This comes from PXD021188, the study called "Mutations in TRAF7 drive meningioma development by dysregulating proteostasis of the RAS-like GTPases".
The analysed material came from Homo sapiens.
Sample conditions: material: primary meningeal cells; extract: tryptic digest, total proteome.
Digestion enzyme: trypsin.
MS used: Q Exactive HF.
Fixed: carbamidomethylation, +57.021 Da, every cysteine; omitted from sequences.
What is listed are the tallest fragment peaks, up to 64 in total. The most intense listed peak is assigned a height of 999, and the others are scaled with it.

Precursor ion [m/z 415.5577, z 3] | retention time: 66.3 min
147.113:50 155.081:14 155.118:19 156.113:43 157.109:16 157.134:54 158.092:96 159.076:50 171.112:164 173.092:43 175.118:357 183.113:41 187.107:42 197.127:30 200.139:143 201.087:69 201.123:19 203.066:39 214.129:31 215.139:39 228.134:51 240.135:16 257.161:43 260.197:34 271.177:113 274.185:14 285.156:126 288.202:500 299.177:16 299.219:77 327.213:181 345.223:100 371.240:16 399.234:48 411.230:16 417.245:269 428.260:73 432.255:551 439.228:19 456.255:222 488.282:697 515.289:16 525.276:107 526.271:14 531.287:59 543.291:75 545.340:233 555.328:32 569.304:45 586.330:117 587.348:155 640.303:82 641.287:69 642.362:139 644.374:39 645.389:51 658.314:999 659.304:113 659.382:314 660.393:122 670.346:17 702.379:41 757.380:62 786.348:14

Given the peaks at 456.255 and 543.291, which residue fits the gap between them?
Spacing 87.036 -> serine (S), residue mass 87.032.

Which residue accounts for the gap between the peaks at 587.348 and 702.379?
Spacing 115.031 -> aspartate (D), residue mass 115.027.

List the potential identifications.
RGLESDVAELR (confidence 99%)

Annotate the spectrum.
157.109 is y(1)-H2O; 158.092 is y(1)-NH3; 171.112 is internal-GL; 173.092 is internal-AE-CO; 175.118 is y(1); 201.087 is internal-AE; 203.066 is internal-SD; 214.129 is b(2); 271.177 is y(2)-NH3; 288.202 is y(2); 299.219 is a(3); 327.213 is b(3); 399.234 is y(3)-H2O; 417.245 is y(3); 428.260 is a(4); 439.228 is b(4)-NH3; 456.255 is b(4); 488.282 is y(4); 515.289 is a(5); 525.276 is b(5)-H2O; 543.291 is b(5); 587.348 is y(5); 640.303 is b(6)-H2O; 641.287 is b(6)-NH3; 658.314 is b(6); 702.379 is y(6); 757.380 is b(7)

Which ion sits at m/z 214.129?
The peak at m/z 214.129 belongs to b(2), i.e. the first 2 residues (RG), charge 1+.